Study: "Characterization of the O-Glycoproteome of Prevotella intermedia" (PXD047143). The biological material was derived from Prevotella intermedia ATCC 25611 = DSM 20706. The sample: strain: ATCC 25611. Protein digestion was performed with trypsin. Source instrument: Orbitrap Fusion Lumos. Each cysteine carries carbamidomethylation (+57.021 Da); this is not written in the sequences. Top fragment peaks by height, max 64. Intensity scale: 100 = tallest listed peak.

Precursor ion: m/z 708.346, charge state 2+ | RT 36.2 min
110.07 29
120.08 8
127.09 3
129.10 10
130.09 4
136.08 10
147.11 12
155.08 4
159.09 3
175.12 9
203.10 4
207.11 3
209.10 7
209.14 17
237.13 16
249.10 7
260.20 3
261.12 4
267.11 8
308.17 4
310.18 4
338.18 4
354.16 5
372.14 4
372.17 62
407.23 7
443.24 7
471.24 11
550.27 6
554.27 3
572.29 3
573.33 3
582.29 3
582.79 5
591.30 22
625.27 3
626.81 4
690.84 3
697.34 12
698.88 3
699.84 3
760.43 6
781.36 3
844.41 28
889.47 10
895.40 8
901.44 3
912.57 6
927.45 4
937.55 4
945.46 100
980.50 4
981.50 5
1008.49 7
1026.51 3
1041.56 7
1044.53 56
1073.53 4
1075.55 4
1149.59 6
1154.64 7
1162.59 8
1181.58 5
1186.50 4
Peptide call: YAHVTFFFNGGR (99%)
Modified residues: none; Theoretical neutral mass: 1414.6782 Da; Share of listed intensity explained: 70%; Source protein: 2,3-bisphosphoglycerate-independent phosphoglycerate mutase (gpmI, A0A2D3NC18); Stretches of unproven order: F8-G11
Assignments: immonium H = 110.07; immonium F = 120.08; immonium Y = 136.08; y1+ = 175.12; a2+ = 207.11; int(AH) = 209.10; int(HV-CO) = 209.14; int(HV) = 237.13; int(AHV) = 308.17; int(HVT) = 338.18; b3-H2O+ = 354.16; b3+ = 372.17; a4+ = 443.24; b4+ = 471.24; y5+ = 550.27; b5-H2O+ = 554.27; b5+ = 572.29; y10-H2O++ = 582.29; y10++ = 591.30; y11++ = 626.81; y6+ = 697.34; y7+ = 844.41; y8-H2O+ = 927.45; y8+ = 945.46; y9-H2O+ = 1026.51; y9+ = 1044.53; y10+ = 1181.58
Apparently also in the isolation window: GPVSWESNTALVR, charge 2, m/z 708.37; its peaks: b2+ = 155.08; y7+ = 760.43; y8+ = 889.47; y9+ = 1075.55; y10+ = 1162.59